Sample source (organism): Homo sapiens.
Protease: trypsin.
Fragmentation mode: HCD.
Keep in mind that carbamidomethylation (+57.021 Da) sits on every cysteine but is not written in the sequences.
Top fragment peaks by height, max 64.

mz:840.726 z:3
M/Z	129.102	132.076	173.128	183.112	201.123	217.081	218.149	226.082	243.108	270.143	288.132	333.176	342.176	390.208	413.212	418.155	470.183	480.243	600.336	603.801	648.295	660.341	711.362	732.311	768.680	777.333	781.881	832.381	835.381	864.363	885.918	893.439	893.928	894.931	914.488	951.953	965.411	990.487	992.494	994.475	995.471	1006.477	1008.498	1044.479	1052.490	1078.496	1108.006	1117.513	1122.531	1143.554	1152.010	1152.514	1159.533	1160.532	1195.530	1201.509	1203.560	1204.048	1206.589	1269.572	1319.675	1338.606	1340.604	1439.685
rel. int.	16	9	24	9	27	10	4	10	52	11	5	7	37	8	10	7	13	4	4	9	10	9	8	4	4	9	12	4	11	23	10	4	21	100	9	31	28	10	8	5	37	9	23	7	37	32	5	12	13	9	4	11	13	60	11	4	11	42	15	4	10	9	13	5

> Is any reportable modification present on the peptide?
None to report.

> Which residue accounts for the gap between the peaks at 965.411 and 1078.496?
The gap is 113.085, which matches leucine or isoleucine (L/I), residue mass 113.084.

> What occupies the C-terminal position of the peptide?
R, that is, arginine.

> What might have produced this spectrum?
ISSENSNPEQDLKLTSEEESQR, probability 99%

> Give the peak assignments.
390.208 = y3 +SQR, 648.295 = y5 +EE, 777.333 = y6 +E, 864.363 = y7 +S, 965.411 = y8 +T, 1078.496 = y9 +L, 1206.589 = y10 +K, 603.801 = y10²⁺, 1319.675 = y11 +L, 660.341 = y11²⁺, 781.881 = y13²⁺ +QD, 894.931 = y15²⁺ +PE, 951.953 = y16²⁺ +N, 995.471 = y17²⁺ +S, 1052.490 = y18²⁺ +N, 1160.532 = y20²⁺ +SE, 1204.048 = y21²⁺ +S, 201.123 = b2 +IS, 732.311 = b7, 1201.509 = b11, 885.918 = y15-H2O²⁺, 1108.006 = y19-H2O²⁺, 1152.010 = y20-NH3²⁺, 1195.530 = y21-NH3²⁺, 183.112 = b2-H2O, 270.143 = b3-H2O, 173.128 = a2, 217.081 = internal-SE, 418.155 = internal-SSEN, 470.183 = internal-PEQD, 711.362 = internal-PEQDLK, 1152.514 = y20-NH3²⁺ iso1